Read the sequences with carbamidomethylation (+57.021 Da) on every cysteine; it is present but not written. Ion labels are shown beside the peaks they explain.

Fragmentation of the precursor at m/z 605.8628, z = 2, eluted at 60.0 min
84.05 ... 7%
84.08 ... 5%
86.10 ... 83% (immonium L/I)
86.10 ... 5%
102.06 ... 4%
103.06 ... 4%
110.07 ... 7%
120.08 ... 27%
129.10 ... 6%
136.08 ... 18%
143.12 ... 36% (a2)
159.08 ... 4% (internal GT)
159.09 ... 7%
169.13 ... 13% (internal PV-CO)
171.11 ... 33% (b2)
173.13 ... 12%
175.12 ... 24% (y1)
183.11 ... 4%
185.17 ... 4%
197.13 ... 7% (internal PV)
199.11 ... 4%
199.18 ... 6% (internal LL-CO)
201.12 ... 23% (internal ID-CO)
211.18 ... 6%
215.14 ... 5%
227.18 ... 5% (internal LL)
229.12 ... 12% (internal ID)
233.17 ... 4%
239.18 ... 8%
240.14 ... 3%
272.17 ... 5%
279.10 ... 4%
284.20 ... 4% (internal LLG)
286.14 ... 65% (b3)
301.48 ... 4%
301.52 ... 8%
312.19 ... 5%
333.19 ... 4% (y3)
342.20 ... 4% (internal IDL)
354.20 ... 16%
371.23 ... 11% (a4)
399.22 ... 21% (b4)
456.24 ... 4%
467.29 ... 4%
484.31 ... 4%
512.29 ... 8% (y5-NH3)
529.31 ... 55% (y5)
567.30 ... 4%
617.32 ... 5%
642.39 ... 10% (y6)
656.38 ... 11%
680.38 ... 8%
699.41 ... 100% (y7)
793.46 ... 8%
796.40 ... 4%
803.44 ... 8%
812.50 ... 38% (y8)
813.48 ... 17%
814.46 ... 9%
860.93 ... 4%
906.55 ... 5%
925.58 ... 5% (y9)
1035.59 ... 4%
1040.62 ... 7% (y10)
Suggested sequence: GIDLLGLPVGTR
Chance of being right: 0.99
Elemental formula: C54H95N15O16
Monoisotopic mass: 1209.7081 Da
Precursor error: +2.4 ppm
Share of listed intensity explained: 67%
Bond coverage: 8 of 11

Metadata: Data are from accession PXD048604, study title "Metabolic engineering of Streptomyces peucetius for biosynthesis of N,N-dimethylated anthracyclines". Species sampled: Streptomyces peucetius subsp. caesius. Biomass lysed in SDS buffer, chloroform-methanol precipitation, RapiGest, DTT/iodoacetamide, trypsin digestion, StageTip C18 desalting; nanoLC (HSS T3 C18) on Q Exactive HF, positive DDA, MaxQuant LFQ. The digestion used trypsin. Instrument: Q Exactive HF (fragmentation by HCD).